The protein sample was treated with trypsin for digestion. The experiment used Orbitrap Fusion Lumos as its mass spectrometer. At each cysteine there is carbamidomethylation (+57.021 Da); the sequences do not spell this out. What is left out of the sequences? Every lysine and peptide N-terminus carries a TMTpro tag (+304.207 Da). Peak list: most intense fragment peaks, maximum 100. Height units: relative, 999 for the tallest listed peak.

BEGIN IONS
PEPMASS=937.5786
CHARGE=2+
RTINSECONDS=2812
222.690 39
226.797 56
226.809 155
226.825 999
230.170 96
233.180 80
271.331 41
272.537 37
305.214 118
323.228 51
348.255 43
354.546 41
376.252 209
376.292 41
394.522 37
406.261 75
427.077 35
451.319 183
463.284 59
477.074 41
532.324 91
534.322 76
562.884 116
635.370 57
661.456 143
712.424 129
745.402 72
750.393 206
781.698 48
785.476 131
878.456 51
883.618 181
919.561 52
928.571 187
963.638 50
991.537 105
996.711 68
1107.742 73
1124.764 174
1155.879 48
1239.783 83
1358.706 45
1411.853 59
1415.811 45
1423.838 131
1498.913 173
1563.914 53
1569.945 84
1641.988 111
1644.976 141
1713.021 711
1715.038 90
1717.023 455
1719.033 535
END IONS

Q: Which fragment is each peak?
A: 451.319 y1, 883.618 y2, 996.711 y3, 1124.764 y4, 562.884 y4 2+, 1239.783 y5, 1498.913 y8, 376.252 b1, 463.284 b2, 534.322 b3, 635.370 b4, 750.393 b5, 878.456 b6, 991.537 b7, 1423.838 b8, 712.424 b8 2+, 1107.742 y4-NH3, 348.255 a1, 928.571 parent-H2O 2+, 305.214 cleaved tag

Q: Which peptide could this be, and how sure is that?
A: ASATDQLKK
ID confidence: 0.99